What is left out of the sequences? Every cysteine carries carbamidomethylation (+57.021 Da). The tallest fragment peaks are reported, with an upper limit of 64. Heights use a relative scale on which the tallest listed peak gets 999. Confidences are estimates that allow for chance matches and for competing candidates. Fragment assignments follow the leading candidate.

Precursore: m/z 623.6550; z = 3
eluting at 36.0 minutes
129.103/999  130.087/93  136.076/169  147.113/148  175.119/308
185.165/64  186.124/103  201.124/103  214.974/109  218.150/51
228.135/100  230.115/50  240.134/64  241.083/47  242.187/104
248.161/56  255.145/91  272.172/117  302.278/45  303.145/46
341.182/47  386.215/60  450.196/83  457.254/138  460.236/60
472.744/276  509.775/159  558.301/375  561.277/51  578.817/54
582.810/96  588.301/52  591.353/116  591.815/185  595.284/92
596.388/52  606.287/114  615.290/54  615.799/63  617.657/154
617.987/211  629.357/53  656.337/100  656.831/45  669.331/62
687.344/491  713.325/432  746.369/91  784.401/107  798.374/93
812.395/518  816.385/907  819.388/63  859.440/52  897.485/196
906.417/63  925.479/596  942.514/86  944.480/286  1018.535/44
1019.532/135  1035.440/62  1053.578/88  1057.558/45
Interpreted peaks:
| m/z | ion |
|---|---|
| 175.119 | y1 +R |
| 272.172 | y2 +P |
| 386.215 | y3 +N |
| 457.254 | y4 +A |
| 558.301 | y5 +T |
| 687.344 | y6 +E |
| 816.385 | y7 +E |
| 944.480 | y8 +K |
| 472.744 | y8++ |
| 1057.558 | y9 +L |
| 578.817 | y10++ +V |
| 713.325 | b5 |
| 812.395 | b6 +V |
| 925.479 | b7 +L |
| 1053.578 | b8 +K |
| 591.815 | b9++ +E |
| 656.337 | b10++ +E |
| 255.145 | y2-NH3 |
| 669.331 | y6-H2O |
| 798.374 | y7-H2O |
| 303.145 | b2-NH3 |
| 582.810 | b9-H2O++ |
| 784.401 | a6 |
| 897.485 | a7 |
| 617.657 | precursor-H2O+++ |
| 617.987 | precursor-NH3+++ |
| 242.187 | internal LK |
| 136.076 | immonium Y |
Candidates, best first:
1) YRTYEVLKEETANPR (confidence 0.99)
Mods: none
Calculated mass: 1867.9428 Da
Bond coverage: 10 of 14
Protein: sulfate adenylyltransferase (ATS, D8LRL3)
Residues: 301-315
Organism: Ectocarpus siliculosus
Precursor neutral mass: 1867.943 Da

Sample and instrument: Derived from Ectocarpus siliculosus. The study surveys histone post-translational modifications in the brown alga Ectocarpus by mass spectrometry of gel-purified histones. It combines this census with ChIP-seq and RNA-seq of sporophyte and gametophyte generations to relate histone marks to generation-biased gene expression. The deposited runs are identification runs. Sample details: strain: Ec32; material: histones from isolated nuclei; extract: acid-extracted histones, SDS-PAGE gel band, protease digest. The sample was digested using trypsin. MS instrument: Q Exactive HF-X | fragmentation: HCD.